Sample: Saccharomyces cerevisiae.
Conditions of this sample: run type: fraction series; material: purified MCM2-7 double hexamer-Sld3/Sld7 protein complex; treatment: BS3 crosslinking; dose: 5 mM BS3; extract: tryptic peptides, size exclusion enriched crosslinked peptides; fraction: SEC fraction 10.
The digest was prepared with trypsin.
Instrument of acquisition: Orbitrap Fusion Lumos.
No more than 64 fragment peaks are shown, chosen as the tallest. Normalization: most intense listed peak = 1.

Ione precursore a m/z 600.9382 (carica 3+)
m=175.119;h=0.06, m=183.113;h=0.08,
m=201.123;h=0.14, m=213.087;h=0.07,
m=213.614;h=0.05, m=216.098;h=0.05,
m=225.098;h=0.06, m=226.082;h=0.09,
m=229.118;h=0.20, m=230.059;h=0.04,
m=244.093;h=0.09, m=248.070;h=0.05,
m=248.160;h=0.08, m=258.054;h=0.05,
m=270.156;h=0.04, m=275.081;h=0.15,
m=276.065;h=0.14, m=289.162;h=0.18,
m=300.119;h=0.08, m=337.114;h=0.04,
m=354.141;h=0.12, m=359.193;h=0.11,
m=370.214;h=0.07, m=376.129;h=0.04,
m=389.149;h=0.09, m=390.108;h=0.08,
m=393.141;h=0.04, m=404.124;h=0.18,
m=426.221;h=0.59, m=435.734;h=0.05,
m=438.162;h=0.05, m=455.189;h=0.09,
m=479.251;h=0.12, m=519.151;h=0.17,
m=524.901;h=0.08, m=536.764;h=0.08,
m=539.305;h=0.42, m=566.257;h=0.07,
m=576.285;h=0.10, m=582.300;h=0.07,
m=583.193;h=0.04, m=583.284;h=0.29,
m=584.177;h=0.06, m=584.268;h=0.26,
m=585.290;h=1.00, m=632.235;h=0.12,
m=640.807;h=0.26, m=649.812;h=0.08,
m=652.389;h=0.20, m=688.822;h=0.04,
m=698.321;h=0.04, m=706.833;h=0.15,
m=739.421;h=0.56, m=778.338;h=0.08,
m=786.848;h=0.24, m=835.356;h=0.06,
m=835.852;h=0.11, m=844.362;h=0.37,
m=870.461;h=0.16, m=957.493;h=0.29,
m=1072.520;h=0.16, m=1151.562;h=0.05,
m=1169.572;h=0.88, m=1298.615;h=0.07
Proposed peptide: IDC(+57.02)NEPN(+0.98)SMSLIHNR
Chance of being right: 99%
Modifications: carbamidomethylation on C3 and deamidation on N7; Mass error: -0.2 ppm; Share of listed intensity explained: 83%; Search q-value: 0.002; Organism: Saccharomyces cerevisiae
Explained peaks:
- y10++, 585.29
- y10, 1169.57
- y3, 426.22
- y6, 739.42
- y4, 539.31
- y14++, 844.36
- y8, 957.49
- y11-H2O++, 640.81
- y13++, 786.85
- y5, 652.39
- b2, 229.12
- y2, 289.16
- int(C(+57.02)NE), 404.12
- int(DC(+57.02)NE), 519.15
- y9, 1072.52
- y7, 870.46
- y12++, 706.83
- int(C(+57.02)N), 275.08
- a2, 201.12
- int(DC(+57.02)), 276.07
- b5, 632.24
- y8++, 479.25
- y14-NH3++, 835.85
- y10-H2O++, 576.29
- int(NE-H2O), 226.08
- int(NE), 244.09
- b3, 389.15
- int(DC(+57.02)N), 390.11
- y11++, 649.81
- int(PN(+0.98)S), 300.12
- y13+++, 524.90
- y9++, 536.76
- y13-NH3++, 778.34
- int(PN(+0.98)), 213.09
- y6++, 370.21
- y11, 1298.62
- y14-H2O++, 835.36
- y1, 175.12
- int(NE-CO), 216.10
- int(DC(+57.02)-CO), 248.07
- y7++, 435.73
- y3++, 213.61
- y10-H2O, 1151.56
- y12-NH3++, 698.32
- y4++, 270.16